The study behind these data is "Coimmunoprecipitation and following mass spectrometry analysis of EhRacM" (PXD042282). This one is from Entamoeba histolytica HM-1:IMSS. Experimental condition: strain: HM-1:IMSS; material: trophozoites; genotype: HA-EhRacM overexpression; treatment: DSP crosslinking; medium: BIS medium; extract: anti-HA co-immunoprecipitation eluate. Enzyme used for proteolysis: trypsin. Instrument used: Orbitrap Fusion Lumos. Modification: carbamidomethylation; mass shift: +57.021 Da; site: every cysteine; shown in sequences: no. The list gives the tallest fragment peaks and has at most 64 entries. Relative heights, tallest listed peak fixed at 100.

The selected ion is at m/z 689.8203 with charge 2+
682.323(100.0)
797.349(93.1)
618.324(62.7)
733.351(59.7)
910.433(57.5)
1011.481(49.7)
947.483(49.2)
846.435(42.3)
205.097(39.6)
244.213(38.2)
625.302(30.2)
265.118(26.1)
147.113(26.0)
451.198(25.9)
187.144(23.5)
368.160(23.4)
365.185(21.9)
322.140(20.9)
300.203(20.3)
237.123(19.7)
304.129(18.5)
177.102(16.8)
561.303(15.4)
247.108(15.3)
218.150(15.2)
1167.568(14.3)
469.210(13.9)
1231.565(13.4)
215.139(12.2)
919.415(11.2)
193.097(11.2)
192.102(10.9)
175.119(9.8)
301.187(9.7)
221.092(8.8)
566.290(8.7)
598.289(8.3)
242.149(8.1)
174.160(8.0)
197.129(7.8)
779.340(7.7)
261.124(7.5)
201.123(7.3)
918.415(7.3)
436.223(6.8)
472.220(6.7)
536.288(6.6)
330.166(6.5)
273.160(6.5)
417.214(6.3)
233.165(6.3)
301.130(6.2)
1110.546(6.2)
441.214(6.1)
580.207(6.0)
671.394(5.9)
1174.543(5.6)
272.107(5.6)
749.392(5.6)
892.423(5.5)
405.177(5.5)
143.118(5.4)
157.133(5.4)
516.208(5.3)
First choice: FGYTLDGPYM(ox)AK
Posterior probability: 0.99
Modified residues: oxidation on M10 | Chemical formula: C64H91N13O19S | Calculated monoisotopic mass: 1377.6275 Da | Precursor error: -1.0 ppm | Share of listed intensity explained: 82% | Bonds covered: 10 of 11 | Residues the ladder does not order: P8-Y9
Ions assigned: 147.113 [y1], 177.102 [a2], 187.144 [internal TL-CO], 193.097 [internal GY-CO], 197.129 [internal TL-H2O], 201.123 [y2-NH3], 205.097 [b2], 215.139 [internal TL], 218.150 [y2], 221.092 [internal GY], 237.123 [internal YT-CO], 247.108 [internal YT-H2O], 261.124 [internal PY], 265.118 [internal YT], 301.187 [y3-CH4SO], 304.129 [internal GYT-H2O], 322.140 [internal GYT], 330.166 [internal TLD], 365.185 [y3], 368.160 [b3], 441.214 [a4], 451.198 [b4-H2O], 469.210 [b4], 561.303 [y5-CH4SO], 618.324 [y6-CH4SO], 625.302 [y5], 682.323 [y6], 733.351 [y7-CH4SO], 779.340 [y7-H2O], 797.349 [y7], 846.435 [y8-CH4SO], 892.423 [y8-H2O], 910.433 [y8], 947.483 [y9-CH4SO], 1011.481 [y9], 1110.546 [y10-CH4SO], 1167.568 [y11-CH4SO], 1174.543 [y10], 1231.565 [y11]